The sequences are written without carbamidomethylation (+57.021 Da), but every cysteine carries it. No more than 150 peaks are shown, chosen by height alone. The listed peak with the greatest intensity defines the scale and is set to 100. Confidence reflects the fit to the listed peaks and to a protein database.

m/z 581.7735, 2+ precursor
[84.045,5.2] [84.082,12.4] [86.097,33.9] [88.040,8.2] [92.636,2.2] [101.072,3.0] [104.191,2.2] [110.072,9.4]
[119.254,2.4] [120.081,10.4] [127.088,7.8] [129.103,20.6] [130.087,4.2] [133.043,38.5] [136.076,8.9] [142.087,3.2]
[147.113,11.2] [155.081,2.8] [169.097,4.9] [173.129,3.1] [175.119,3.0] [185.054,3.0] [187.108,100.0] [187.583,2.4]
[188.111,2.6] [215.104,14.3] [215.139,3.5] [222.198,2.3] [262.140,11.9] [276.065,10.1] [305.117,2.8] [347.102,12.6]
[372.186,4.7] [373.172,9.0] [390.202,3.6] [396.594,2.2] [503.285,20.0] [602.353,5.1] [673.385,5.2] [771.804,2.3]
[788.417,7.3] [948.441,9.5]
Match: DVCDAVLQDK, probability 99%
Modified residues: only the fixed ones
Chemical formula: C47H79N13O19S
Error: -1.0 ppm
Protein: J domain-containing protein (SMACR_07415, A0A8S8ZLT3)
Protein positions: 422-431
Taxon: Sordaria macrospora
Residues whose order the peaks leave open: D1-V2
Peak assignments:
147.113: y1
262.140: y2
390.202: y3
503.285: y4
602.353: y5
673.385: y6
788.417: y7
948.441: y8
215.104: b2
129.103: y1-H2O
130.087: y1-NH3
372.186: y3-H2O
373.172: y3-NH3
88.040: a1
187.108: a2
276.065: internal CD
347.102: internal CDA
84.045: imm Q-NH3
84.082: imm K-NH3
86.097: imm L/I
101.072: imm Q
133.043: imm C(cam)
188.111: a2 iso1

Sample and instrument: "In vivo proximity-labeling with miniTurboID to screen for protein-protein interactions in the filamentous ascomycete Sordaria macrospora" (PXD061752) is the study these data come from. Sample species: Sordaria macrospora. Cleavage enzyme: trypsin. Instrument used: Q Exactive HF. Processing: isotope clusters collapsed and converted to charge 1; other peaks left as measured.